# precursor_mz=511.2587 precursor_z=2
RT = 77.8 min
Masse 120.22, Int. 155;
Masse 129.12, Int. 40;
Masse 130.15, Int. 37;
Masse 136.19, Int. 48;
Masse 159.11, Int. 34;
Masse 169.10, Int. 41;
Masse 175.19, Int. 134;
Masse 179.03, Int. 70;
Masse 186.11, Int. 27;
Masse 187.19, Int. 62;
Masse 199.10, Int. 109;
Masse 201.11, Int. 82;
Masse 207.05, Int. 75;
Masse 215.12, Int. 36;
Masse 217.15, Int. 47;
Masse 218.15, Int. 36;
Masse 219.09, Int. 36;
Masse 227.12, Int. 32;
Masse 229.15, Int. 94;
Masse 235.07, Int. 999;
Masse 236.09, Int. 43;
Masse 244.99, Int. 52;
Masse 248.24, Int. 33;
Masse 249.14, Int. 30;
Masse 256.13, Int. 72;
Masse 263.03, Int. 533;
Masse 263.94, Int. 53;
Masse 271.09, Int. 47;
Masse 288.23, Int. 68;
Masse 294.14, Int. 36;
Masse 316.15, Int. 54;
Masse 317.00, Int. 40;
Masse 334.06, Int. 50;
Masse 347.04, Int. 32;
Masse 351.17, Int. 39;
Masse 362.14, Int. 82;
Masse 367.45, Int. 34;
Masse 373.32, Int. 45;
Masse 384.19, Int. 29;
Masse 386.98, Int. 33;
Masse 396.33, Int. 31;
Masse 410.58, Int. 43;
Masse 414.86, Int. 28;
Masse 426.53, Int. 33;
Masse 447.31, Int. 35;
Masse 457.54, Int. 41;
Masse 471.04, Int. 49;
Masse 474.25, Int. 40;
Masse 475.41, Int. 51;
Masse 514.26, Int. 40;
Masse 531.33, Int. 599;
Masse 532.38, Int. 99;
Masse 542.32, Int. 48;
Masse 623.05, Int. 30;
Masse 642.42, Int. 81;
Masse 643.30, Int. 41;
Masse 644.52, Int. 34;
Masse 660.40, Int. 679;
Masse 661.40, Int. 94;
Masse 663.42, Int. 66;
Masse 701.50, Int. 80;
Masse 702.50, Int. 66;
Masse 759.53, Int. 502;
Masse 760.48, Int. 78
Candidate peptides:
1. DFVEGWLR [99%]
Formula: C48H68N12O13; Calculated mass: 1020.5029 Da; Precursor error: -0.0 ppm; Cleavages seen: 5 of 7; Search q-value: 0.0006; Observed mass: 1020.503 Da
Explained peaks: {"y1": 175.19, "y2": 288.23, "y4": 531.33, "y5": 660.40, "y6": 759.53, "b2": 263.03, "b3": 362.14, "y4-17": 514.26, "y5-18": 642.42, "a2": 235.07, "Imm-F": 120.22, "Imm-W": 159.11, "y4 iso1": 532.38, "y5 iso1": 661.40, "y6 iso1": 760.48}

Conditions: Sample origin: Methylorubrum extorquens PA1. Digestion protease: trypsin. The mass spectrometer used was Orbitrap Fusion, with HCD as the fragmentation method. Fragments were measured at unit resolution, so match them within 0.5 m/z.